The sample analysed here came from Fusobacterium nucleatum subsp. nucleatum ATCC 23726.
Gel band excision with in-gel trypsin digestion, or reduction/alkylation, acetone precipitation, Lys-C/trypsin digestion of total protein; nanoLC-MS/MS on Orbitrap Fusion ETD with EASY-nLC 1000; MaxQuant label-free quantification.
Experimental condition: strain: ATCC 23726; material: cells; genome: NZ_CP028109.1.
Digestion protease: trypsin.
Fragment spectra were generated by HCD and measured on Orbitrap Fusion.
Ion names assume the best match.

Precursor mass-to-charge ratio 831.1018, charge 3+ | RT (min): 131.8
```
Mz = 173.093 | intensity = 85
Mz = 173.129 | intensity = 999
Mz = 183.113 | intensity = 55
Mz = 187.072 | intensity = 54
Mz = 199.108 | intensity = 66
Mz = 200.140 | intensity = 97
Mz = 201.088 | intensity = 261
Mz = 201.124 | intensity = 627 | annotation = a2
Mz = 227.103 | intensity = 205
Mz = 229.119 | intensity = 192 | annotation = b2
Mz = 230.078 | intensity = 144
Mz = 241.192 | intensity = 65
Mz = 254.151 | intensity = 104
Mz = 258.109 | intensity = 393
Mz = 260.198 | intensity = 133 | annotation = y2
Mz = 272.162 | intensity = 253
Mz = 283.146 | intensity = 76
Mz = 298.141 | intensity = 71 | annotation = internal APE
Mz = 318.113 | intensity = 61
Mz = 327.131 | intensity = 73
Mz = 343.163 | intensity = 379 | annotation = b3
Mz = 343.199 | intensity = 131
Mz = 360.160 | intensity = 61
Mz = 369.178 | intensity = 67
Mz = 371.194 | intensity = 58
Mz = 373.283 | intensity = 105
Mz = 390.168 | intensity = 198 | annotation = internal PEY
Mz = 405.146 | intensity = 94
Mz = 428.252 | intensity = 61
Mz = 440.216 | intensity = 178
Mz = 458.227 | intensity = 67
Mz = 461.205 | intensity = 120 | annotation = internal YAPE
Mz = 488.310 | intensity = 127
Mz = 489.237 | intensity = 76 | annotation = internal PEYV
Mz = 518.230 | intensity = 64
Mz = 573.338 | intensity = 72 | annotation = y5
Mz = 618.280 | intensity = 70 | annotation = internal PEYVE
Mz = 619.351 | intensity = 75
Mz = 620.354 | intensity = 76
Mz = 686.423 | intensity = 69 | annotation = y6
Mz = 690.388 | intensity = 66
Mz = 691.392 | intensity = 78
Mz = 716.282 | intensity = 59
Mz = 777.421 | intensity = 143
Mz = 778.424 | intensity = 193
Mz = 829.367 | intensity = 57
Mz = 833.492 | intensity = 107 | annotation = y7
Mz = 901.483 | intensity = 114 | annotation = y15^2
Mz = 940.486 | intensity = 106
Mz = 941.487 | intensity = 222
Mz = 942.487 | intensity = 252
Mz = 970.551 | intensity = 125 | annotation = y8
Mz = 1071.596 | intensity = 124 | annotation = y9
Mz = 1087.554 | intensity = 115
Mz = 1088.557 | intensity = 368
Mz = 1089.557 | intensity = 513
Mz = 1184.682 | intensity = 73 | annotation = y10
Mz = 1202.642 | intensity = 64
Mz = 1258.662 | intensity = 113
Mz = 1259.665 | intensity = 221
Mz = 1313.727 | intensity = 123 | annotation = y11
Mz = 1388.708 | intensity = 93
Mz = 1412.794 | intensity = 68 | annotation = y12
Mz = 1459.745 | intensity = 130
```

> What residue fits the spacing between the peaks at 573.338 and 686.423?
The difference is 113.085, which corresponds to leucine or isoleucine (L/I), residue mass 113.084.

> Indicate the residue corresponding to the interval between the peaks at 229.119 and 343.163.
The peaks are 114.044 apart, matching asparagine (N) with residue mass 114.043.

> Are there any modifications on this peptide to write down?
None.

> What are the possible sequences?
IDNLYAPEYVELTHFLNQALK
Chance of being right: 0.99
Lower-ranked matches: -

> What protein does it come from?
Protein translocase subunit SecA (secA, Q8RI93), residues 299 to 319.

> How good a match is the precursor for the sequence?
Calc. m/z 831.1004, error +1.6 ppm.

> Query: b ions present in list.
b2 and b3.